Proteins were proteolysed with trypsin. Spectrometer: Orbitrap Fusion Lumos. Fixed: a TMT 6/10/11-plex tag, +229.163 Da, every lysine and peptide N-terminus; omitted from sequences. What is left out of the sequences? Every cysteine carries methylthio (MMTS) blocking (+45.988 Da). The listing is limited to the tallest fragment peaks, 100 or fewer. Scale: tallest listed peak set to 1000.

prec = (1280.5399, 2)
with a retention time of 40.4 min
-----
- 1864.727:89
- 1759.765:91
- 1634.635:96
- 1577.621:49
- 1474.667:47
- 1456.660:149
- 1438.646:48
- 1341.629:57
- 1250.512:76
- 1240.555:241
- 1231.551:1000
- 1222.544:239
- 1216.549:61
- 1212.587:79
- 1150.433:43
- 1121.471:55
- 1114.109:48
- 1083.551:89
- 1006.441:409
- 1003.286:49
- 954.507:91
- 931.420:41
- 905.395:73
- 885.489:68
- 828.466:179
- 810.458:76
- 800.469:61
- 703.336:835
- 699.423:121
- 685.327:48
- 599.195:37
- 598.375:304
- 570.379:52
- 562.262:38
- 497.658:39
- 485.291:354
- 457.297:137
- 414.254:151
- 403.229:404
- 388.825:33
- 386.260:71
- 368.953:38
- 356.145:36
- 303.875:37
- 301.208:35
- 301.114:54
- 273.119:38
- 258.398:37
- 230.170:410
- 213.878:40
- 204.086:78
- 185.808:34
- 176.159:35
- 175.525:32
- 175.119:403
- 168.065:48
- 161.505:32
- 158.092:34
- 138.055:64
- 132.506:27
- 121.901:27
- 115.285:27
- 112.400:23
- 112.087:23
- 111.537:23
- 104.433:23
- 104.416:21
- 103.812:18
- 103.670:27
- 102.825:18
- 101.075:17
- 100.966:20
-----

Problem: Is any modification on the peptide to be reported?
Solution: Yes. Modification list: phosphorylation on S8.

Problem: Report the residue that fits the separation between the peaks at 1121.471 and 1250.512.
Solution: Delta = 129.041; match: glutamate (E) (residue mass 129.043).

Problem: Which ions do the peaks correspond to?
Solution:
175.119 y1
403.229 y3
703.336 y7
905.395 y9
1006.441 y10
1121.471 y11
1250.512 y12
414.254 b2
485.291 b3
598.375 b4
699.423 b5
828.466 b6
885.489 b7
158.092 y1-NH3
273.119 y2-NH3
685.327 y7-H2O
1577.621 y15-H3PO4
1634.635 y16-H3PO4
1864.727 y18-H3PO4
810.458 b6-H2O
954.507 b8-H3PO4
1083.551 b9-H3PO4
1212.587 b10-H3PO4
1341.629 b11-H3PO4
1456.660 b12-H3PO4
1759.765 b15-H3PO4
386.260 a2
457.297 a3
570.379 a4
800.469 a6
1231.551 precursor-H3PO4 2+
301.114 internal DGGA
112.087 imm(R-NH3)
230.170 cleaved tag

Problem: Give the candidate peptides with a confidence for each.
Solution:
  PSALTEGS(ph)EEEDTSDGGADIDR: almost certain, 99%

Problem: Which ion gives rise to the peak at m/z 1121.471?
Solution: Ion y11 is the peak at m/z 1121.471: the last 11 residues (DTSDGGADIDR), charge 1+.

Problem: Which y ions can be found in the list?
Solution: y1, y3, y7, y9, y10, y11 and y12.

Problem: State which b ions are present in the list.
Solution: b2, b3, b4, b5, b6 and b7.